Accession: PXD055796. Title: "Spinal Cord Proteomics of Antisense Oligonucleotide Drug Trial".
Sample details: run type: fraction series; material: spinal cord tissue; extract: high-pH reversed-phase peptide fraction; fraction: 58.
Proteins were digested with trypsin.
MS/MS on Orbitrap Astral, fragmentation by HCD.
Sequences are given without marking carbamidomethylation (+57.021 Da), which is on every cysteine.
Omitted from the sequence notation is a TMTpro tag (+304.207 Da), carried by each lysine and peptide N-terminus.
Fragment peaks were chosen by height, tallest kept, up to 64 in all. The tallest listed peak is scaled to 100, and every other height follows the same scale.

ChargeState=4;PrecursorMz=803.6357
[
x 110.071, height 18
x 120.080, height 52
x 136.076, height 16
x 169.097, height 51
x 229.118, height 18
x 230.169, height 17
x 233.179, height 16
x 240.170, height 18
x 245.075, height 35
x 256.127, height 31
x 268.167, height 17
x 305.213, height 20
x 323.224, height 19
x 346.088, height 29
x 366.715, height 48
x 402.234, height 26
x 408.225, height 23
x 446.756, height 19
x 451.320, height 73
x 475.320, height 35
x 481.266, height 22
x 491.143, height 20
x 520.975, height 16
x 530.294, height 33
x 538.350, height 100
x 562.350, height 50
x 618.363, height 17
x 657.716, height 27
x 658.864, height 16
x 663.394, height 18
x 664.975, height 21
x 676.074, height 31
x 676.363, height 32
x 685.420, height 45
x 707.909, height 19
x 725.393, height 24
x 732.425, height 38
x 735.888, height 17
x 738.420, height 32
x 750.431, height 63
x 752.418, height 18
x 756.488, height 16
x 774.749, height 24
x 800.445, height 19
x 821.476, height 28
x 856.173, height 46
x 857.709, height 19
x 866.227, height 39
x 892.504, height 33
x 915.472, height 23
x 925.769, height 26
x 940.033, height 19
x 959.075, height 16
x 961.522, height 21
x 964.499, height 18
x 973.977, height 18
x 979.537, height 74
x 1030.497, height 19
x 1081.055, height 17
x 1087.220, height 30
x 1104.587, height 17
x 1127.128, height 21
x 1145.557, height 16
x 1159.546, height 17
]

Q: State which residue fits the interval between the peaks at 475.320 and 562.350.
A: Observed difference: 87.030. Matching residue: serine (S). Residue mass: 87.032.

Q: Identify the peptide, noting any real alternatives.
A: GISTSAASPAVGTVGMDMDEDDDFSK (almost certain)

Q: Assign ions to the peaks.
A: 120.080 -> imm. F; 256.127 -> internal ASP; 268.167 -> internal PAV; 305.213 -> whole tag; 346.088 -> internal DDD; 451.320 -> y(1); 475.320 -> b(2); 491.143 -> internal DMDE; 538.350 -> y(2); 562.350 -> b(3); 663.394 -> b(4); 685.420 -> y(3); 732.425 -> b(5)-H2O; 750.431 -> b(5); 800.445 -> y(4); 821.476 -> b(6); 892.504 -> b(7); 915.472 -> y(5); 961.522 -> b(8)-H2O; 979.537 -> b(8); 1030.497 -> y(6); 1159.546 -> y(7)